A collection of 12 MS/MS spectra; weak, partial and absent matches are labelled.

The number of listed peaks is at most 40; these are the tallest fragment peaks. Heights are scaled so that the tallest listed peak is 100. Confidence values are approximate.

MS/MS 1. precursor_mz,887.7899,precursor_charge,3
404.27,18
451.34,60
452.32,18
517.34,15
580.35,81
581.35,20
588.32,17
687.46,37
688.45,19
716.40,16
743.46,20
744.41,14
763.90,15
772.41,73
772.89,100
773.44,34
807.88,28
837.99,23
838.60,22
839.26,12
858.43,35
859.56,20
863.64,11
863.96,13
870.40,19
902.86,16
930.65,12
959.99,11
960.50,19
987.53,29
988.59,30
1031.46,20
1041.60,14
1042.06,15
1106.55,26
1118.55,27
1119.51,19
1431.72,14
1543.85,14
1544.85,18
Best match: [+304.2071]-VLAVN[+0.9840]QENEQLMEDYEK[+304.2071]
Probability correct: 0.55
Not ruled out: [+304.2071]-VLAVNQEN[+0.9840]EQLMEDYEK[+304.2071] [0.25]; [+304.2071]-VLAVNQ[+0.9840]ENEQLMEDYEK[+304.2071] [0.10]
These differ only in where the modification sits.
Ion assignments for the leading candidate: b11 2+ = 772.89, y2 = 580.35, y1 = 451.34, b4 = 687.46, y4 = 858.43, y5 = 987.53, y6 = 1118.55, b12 2+ = 837.99, y3 = 743.46, y2 M+1 = 581.35, y4 M+1 = 859.56, y6 M+1 = 1119.51, b4 M+1 = 688.45, y1 M+1 = 452.32, b1 = 404.27, b3 = 588.32, b13 2+ = 902.86, b11-H2O 2+ or b11-NH3 2+ = 763.90, b2 = 517.34, b7-H2O or b15 2+ = 1041.60, b11 = 1543.85, b6 or y12 2+ = 930.65, b14 2+ = 959.99

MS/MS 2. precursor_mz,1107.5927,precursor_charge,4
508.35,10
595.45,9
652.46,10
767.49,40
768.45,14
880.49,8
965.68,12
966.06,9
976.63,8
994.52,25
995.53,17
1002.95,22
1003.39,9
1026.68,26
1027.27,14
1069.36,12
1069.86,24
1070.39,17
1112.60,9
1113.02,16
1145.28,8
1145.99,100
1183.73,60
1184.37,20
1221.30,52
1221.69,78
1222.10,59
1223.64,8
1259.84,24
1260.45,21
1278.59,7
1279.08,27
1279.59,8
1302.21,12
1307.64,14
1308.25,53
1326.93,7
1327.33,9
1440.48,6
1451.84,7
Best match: [+304.2071]-TIGTK[+304.2071]PVAHIDQFTADMLGSAELAEEVNLN[+0.9840]GSGK[+304.2071]
Probability correct: 0.90
Not ruled out: none in contention
Ion assignments: b28 3+ = 1183.73, b29 3+ = 1221.30, y5 = 767.49, y7 = 994.52, y7 M+1 = 995.53, y5 M+1 = 768.45, b32 3+ = 1307.64, b25 3+ = 1069.36, y2 = 508.35, y4 = 652.46, y3 = 595.45, b26 3+ = 1112.60, y22 2+ = 1279.59, y6 = 880.49, y7-H2O = 976.63, b31 3+ = 1278.59

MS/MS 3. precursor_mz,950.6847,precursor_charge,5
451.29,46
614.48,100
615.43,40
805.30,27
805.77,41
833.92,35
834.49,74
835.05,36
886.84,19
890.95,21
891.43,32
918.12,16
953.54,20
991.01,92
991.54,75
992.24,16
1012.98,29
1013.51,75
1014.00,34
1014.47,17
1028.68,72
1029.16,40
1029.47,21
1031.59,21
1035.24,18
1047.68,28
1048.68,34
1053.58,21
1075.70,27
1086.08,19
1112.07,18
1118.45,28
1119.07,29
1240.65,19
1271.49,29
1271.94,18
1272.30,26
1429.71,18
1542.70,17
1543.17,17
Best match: [+304.2071]-IADISQVYTQNAEMRPLGC[+57.0215]C[+57.0215]MILIGIDEEQGPQVYK[+304.2071] selected as M+1
Probability correct: 0.70
Not ruled out: [+304.2071]-IADISQVYTQN[+0.9840]AEMRPLGC[+57.0215]C[+57.0215]MILIGIDEEQGPQVYK[+304.2071] [0.10]
Ion assignments for the leading candidate: y2 = 614.48, y1 = 451.29, y11 2+ = 805.77, y2 M+1 = 615.43, y12 2+ = 833.92, b15 2+ = 1012.98, y24 3+ = 1047.68, b17 2+ = 1118.45, y13 2+ = 890.95, b7 = 1031.59

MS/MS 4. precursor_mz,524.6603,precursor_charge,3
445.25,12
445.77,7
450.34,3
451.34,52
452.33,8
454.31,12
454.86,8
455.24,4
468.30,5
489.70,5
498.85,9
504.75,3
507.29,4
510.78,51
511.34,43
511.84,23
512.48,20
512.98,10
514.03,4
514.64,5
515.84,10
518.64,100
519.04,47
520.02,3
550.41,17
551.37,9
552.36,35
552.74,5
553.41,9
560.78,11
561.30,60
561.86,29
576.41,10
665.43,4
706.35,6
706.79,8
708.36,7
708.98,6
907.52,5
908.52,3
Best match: ETK[+304.2071]MLITK[+304.2071]
Probability correct: 0.50
Not ruled out: [+304.2071]-TAVPSFLTK[+304.2071] [0.15]
More than one sequence is compatible with the scan.
Ion assignments for the leading candidate: precursor-H2O 3+ = 518.64, b7 2+ = 561.30, y1 = 451.34, b6 2+ = 510.78, y2 = 552.36, b5-H2O 2+ = 445.25, b5 2+ = 454.31, y1 M+1 = 452.33, b5 = 907.52, y3 = 665.43, b5 M+1 = 908.52

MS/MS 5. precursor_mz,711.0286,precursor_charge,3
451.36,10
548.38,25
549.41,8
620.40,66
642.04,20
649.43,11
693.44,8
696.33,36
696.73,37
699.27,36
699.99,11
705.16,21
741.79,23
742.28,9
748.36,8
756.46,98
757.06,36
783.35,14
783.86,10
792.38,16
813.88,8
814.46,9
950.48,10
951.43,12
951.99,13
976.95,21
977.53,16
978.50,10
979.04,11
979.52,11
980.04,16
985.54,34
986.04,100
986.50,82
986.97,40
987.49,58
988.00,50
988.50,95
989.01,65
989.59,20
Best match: [+304.2071]-AEDGATPSPSNETPK[+304.2071] with a sodium ion in place of a proton (+21.982 Da); the site is not settled
Probability correct: 0.90
Not ruled out: none in contention
Ion assignments: y12 2+ = 756.46, b3 = 620.40, y2 = 548.38, b12 2+ = 741.79, precursor-H2O 3+ = 705.16, y9 2+ = 642.04, b13 2+ = 792.38, y4-NH3 or b13-H2O 2+ = 783.35, y3 = 649.43, y1 = 451.36, y13 2+ = 813.88, y2 M+1 = 549.41, b5 = 748.36

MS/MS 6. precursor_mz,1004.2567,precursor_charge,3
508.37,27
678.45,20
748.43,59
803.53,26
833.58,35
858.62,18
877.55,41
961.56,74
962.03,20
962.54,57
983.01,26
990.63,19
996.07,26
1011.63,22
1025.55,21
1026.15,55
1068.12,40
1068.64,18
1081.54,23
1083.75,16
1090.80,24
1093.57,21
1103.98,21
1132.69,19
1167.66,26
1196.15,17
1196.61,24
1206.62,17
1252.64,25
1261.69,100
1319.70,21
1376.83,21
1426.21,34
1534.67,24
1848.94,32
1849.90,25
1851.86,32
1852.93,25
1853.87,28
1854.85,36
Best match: [+304.2071]-VISELNGK[+304.2071]N[+0.9840]IEDVIAQGIGK[+304.2071]
Probability correct: 0.30
Not ruled out: [+304.2071]-VISELN[+0.9840]GK[+304.2071]NIEDVIAQGIGK[+304.2071] [0.25]
These differ only in where the modification sits.
Ion assignments for the leading candidate: b12 2+ = 961.56, y14 2+ = 1026.15, y6 = 877.55, y2 = 508.37, b16 2+ = 1167.66, y17 3+ = 803.53, b18 2+ = 1252.64, y4 = 678.45, y7 = 990.63, b17 2+ = 1196.15

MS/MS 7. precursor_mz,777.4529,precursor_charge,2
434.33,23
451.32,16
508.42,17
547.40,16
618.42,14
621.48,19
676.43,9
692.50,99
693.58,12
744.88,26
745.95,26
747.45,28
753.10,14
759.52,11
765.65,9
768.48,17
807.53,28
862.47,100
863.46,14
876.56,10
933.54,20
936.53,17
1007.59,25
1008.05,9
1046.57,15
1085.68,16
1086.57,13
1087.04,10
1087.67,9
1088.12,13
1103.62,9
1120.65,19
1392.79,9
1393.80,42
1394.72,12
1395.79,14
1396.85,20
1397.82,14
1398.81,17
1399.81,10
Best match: [+304.2071]-EIAEN[+0.9840]ALGK[+304.2071]
Probability correct: 0.99
Not ruled out: none in contention
Ion assignments: b5 = 862.47, y4 = 692.50, b4 = 747.45, y5 = 807.53, y7 = 1007.59, b1 = 434.33, b6 = 933.54, y3 = 621.48, y8 = 1120.65, y6 = 936.53, precursor-H2O 2+ = 768.48, y2 = 508.42, y1 = 451.32, b8-H2O = 1085.68, b2 = 547.40, b7 = 1046.57, b5 M+1 = 863.46, b3 = 618.42, y4 M+1 = 693.58, b8 = 1103.62

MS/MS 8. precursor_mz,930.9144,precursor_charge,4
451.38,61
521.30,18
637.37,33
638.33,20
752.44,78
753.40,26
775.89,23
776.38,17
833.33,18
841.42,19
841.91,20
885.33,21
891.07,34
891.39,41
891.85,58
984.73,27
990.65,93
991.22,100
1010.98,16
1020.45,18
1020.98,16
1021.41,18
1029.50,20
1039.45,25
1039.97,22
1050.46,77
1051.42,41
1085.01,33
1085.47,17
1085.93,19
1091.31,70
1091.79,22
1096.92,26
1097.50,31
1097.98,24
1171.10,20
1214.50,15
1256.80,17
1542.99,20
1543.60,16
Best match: no confident match

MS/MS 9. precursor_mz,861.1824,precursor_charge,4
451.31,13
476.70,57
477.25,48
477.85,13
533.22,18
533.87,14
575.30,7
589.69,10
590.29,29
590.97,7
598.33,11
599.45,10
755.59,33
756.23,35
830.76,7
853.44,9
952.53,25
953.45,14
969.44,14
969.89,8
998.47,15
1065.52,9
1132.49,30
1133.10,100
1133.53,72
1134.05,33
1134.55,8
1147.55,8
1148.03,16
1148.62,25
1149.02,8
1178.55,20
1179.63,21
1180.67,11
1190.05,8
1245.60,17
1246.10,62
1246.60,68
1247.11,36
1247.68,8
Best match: [+304.2071]-SSEMNVLIPTEGGDFNEFPVPEQFK[+304.2071] and a sodium ion in place of a proton (+21.982 Da), position not fixed by the fragments
Probability correct: 0.40
Not ruled out: none in contention
Ion assignments: y5 2+ or b6 2+ = 476.70, y17 2+ = 1132.49, b3-H2O = 590.29, y7 = 1148.62, y5 = 952.53, b8 = 1178.55, y19 2+ or b20 2+ = 1245.60, b18 2+ = 1148.03, b16 2+ = 998.47, y14 2+ = 969.44, y5 M+1 = 953.45, y1 = 451.31, y2 = 598.33, b5 = 853.44, b7 = 1065.52, y7 2+ = 575.30

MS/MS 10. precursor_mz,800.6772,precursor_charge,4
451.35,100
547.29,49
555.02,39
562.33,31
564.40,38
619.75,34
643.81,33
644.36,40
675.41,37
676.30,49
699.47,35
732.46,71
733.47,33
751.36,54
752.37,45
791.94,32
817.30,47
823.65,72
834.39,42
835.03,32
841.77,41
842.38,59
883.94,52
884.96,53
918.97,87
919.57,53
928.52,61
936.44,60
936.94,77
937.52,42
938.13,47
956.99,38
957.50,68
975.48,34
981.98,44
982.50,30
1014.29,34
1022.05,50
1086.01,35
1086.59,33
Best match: [+304.2071]-EQLGPVTQEFWDN[+0.9840]LEK[+304.2071]ETASLR
Probability correct: 0.45
Not ruled out: [+304.2071]-EQLGPVTQEFWDNLEK[+304.2071]ETASLR selected as M+1 [0.45]
Either deamidation, or the instrument picked a heavier isotope.
Ion assignments for the leading candidate: y18 3+ = 823.65, b4 = 732.46, y13 2+ = 957.50, b6 = 928.52, y12 2+ = 883.94, y14 2+ = 1022.05, y5 = 547.29, y6 = 676.30, b14 2+ = 981.98, b3 = 675.41, y15 2+ = 1086.01, b4 M+1 = 733.47, b2 = 562.33

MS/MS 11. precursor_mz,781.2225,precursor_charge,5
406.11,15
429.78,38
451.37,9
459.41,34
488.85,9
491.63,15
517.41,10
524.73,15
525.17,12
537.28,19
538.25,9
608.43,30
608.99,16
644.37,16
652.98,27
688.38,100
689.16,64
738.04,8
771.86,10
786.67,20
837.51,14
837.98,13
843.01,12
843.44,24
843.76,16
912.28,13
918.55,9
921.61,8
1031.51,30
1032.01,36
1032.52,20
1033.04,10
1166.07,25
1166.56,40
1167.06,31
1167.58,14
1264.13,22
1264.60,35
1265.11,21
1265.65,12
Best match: [+304.2071]-K[+304.2071]PAAGLSAAPVPTAPAAGAPLMDFGNDFVPPAPR with a sodium ion in place of a proton (+21.982 Da); the site is not settled
Probability correct: 0.40
Not ruled out: none in contention
Ion assignments: b9 2+ = 688.38, y23 2+ = 1166.56, y25 2+ = 1264.60, y20 2+ = 1031.51, b8 2+ = 652.98, b11 2+ = 786.67, y5 = 537.28, y17 2+ or b14-H2O 2+ = 912.28, b5 2+ = 517.41, b4 2+ = 488.85, y5 M+1 = 538.25

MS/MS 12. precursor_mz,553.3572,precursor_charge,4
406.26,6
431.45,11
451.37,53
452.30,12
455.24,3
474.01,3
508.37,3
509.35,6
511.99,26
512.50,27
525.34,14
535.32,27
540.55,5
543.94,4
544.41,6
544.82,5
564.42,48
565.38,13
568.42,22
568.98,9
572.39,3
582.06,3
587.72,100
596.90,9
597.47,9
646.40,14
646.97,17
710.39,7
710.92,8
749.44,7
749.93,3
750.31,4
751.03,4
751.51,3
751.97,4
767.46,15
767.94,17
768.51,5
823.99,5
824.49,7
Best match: unidentified

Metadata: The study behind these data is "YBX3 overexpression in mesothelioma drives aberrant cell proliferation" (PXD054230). The analysed material came from Homo sapiens. Enzymatic digestion was performed using trypsin. Fragmentation by CID; spectra measured on Orbitrap Fusion Lumos. Expect fragment mass errors of up to 0.5 m/z.